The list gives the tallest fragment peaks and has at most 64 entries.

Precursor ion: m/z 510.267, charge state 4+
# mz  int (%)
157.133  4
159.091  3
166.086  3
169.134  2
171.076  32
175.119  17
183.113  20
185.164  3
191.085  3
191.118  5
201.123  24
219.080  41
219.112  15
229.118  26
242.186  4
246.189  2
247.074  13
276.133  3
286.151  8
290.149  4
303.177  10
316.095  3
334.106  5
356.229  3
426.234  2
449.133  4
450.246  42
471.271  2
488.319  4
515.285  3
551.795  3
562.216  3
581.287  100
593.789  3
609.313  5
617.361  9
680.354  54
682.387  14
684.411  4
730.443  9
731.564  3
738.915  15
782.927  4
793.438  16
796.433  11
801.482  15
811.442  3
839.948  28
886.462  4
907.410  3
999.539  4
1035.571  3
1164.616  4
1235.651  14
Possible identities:
1) LDMSDLKAEK[GG]LVMFQR (0.98)
PTMs: a diglycine remnant of ubiquitin on K10
Chemical formula: C88H148N24O27S2
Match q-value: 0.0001
Residues the ladder does not order: L1-D2, L6-K7
Labelled peaks: y1 +R = 175.119; y2 +Q = 303.177; y3 +F = 450.246; y4 +M = 581.287; y5 +V = 680.354; y6 +L = 793.438; y7 +K[GG] = 1035.571; y8 +E = 1164.616; y9 +A = 1235.651; y11²⁺ +LK = 738.915; y12²⁺ +D = 796.433; y13²⁺ +S = 839.948; b2 +LD = 229.118; b5 +MSD = 562.216; y2-NH3 = 286.151; a2 = 201.123; int. MS-CO = 191.085; int. MS = 219.080; int. LK = 242.186; int. DM = 247.074; int. FQ = 276.133; int. DMS-H2O = 316.095; int. DMS = 334.106; int. K[GG]L = 356.229; int. DMSD = 449.133
Probable second peptide in the scan: FAALEISLR, 2+, precursor 510.30. Ions: b2 = 219.112; b3 = 290.149; y4 = 488.319; y5 = 617.361; y6 = 730.443; y7 = 801.482

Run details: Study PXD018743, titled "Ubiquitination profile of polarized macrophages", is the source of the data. This one is from Mus musculus. The sample: material: macrophages; treatment: vehicle (PBS); extract: K-ε-GG ubiquitin remnant peptide enrichment. The peptides come from proteins digested with trypsin. Note that the data were acquired on Q Exactive with HCD fragmentation.